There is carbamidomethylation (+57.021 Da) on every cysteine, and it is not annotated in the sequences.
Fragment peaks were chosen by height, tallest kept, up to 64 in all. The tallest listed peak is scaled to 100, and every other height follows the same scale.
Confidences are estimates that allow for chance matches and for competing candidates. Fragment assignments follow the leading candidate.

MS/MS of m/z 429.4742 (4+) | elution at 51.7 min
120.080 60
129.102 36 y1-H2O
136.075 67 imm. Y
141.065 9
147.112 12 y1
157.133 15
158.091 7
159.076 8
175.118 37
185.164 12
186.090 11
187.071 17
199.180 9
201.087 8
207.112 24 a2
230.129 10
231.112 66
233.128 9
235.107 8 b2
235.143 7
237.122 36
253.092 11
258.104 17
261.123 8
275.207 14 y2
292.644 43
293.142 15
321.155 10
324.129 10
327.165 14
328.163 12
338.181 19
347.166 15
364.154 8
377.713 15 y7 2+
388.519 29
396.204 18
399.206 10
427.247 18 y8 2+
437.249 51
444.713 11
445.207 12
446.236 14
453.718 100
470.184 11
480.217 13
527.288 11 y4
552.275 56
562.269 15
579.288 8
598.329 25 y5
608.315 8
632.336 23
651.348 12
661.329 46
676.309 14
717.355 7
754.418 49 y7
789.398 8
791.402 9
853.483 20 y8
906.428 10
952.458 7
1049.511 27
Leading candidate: AYGEAGEAIVGVAHDKK 0.90
Modifications: none
Formula: C75H119N21O25
Theoretical neutral mass: 1713.8686 Da
Protein match: UspA domain-containing protein (MEDL_40570, A0A8S3TEA9)
Measured neutral mass: 1713.868 Da

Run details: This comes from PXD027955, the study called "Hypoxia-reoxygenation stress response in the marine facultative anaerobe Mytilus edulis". The sample analysed here came from Mytilus edulis. Sample conditions: material: digestive gland mitochondria; extract: phosphoprotein enrichment; treatment: normoxic control. Protein digestion was performed with trypsin. Spectra were acquired on Q Exactive.